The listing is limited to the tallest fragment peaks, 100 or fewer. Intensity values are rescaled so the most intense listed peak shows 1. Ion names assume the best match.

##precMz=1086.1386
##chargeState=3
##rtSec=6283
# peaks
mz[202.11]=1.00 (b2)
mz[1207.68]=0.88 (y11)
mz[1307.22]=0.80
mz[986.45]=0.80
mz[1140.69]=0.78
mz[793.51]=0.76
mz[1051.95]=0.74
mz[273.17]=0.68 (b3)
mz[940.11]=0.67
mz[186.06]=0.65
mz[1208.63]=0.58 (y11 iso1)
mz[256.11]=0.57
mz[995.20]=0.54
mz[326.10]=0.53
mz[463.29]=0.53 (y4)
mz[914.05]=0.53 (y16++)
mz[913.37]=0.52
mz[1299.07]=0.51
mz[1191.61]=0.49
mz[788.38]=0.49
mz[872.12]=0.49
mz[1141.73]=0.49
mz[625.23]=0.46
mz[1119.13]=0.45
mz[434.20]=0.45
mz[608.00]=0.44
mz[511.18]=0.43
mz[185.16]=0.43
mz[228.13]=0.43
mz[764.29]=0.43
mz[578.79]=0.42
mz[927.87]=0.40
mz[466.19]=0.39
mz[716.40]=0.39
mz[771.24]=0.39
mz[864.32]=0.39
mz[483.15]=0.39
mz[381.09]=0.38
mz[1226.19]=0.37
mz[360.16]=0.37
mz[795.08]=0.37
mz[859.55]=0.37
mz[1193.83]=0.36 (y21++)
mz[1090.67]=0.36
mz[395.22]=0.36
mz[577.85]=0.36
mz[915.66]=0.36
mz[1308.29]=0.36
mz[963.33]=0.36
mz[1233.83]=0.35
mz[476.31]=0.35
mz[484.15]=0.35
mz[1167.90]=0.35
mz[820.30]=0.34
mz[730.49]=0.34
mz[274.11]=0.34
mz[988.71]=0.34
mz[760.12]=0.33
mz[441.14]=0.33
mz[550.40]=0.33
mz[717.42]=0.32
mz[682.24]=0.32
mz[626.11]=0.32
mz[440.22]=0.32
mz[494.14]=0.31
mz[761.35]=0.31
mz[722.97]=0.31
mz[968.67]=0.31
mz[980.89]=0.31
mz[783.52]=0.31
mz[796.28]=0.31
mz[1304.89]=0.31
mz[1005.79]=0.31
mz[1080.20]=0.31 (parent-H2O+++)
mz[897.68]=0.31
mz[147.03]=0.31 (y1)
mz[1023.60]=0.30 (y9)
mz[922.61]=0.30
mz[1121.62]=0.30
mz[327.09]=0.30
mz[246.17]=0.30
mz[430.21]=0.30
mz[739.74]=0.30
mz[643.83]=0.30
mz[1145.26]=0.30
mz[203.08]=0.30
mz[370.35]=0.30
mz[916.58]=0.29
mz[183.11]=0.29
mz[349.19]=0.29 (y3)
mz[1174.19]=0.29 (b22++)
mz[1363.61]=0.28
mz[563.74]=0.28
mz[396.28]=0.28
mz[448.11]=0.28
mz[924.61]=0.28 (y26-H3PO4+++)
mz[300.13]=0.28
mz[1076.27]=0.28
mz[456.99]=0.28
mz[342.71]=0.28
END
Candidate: SNADSAPLDNANYPLSDHS(ph)PSLNSMDNTTK
Conf.: tentative, 60%
Close rivals: SNADS(ph)APLDNANYPLSDHSPSLNSMDNTTK - speculative, 20%; SNADSAPLDNANYPLS(ph)DHSPSLNSMDNTTK - speculative, 10%
Same sequence; the site is what is uncertain.
Protein match: Uncharacterized protein YER079W (YER079W, P40052) | Location: 174-203 | Observed mass: 3255.394 Da

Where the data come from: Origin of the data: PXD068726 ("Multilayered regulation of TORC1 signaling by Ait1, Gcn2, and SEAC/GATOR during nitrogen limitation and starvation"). Source species: Saccharomyces cerevisiae. Peptides were produced with trypsin as the protease. MS instrument: Orbitrap Fusion Lumos. Fragment masses are of low resolution, good to about 0.5 m/z.